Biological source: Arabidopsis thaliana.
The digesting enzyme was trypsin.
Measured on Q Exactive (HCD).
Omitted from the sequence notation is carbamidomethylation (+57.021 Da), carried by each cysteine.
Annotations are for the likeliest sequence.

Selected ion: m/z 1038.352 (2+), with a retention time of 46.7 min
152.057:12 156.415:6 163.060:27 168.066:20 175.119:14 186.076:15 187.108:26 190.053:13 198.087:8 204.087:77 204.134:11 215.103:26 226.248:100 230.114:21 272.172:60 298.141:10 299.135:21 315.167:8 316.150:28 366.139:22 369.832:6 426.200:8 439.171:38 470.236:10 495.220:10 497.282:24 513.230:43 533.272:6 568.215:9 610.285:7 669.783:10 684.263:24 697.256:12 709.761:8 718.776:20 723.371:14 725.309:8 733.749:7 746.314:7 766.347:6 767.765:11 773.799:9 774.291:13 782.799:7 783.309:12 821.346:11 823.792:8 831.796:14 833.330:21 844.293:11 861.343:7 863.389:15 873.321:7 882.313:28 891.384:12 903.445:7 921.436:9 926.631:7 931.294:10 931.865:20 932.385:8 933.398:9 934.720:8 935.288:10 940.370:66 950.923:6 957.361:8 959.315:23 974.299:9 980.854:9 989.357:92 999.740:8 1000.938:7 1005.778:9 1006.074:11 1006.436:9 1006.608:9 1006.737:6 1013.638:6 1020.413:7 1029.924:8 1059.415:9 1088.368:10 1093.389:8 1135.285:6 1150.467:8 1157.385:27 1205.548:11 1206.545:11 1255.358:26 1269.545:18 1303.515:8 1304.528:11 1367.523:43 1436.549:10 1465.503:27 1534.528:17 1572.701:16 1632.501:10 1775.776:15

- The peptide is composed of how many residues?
  Peptide length = 16 residues.

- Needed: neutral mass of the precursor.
  A neutral mass of 2074.689 Da follows from (m/z − 1.00728) × 2.

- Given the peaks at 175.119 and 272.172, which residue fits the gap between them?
  That is a gap of 97.053, so it matches proline (P) (residue mass 97.053).

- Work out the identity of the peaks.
  175.119 is y1; 272.172 is y2; 439.171 is y3; 568.215 is y4; 697.256 is y5; 844.293 is y6; 959.315 is y7; 1088.368 is y8; 1255.358 is y9; 1465.503 is y11; 1632.501 is y12; 931.294 is y14²⁺; 215.103 is b2; 316.150 is b3; 821.346 is b7; 470.236 is y4-H3PO4; 746.314 is y6-H3PO4; 861.343 is y7-H3PO4; 1157.385 is y9-H3PO4; 1367.523 is y11-H3PO4; 684.263 is y11-H3PO4²⁺; 1534.528 is y12-H3PO4; 767.765 is y12-H3PO4²⁺; 831.796 is y13-H3PO4²⁺; 882.313 is y14-H3PO4²⁺; 298.141 is b3-H2O; 426.200 is b4-H2O; 513.230 is b5-H3PO4; 610.285 is b6-H3PO4; 723.371 is b7-H3PO4; 187.108 is a2; 989.357 is prec-H3PO4²⁺; 230.114 is internal TQ

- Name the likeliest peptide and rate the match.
  - DVTQS[Phospho]PIS[Phospho]EDM[Oxidation]EES[Phospho]PR (confidence 0.99)

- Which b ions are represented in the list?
  b2, b3 and b7.

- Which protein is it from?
  Suppressor of mec-8 and unc-52 protein homolog 2 (SMU2, O48713), residues 307 to 322; the same sequence is also encoded elsewhere (other genes: 2).

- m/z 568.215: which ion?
  That peak, m/z 568.215, is y4: the last 4 residues (ESPR), charge 1+.

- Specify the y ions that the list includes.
  y1, y2, y3, y4, y5, y6, y7, y8, y9, y11, y12 and y14.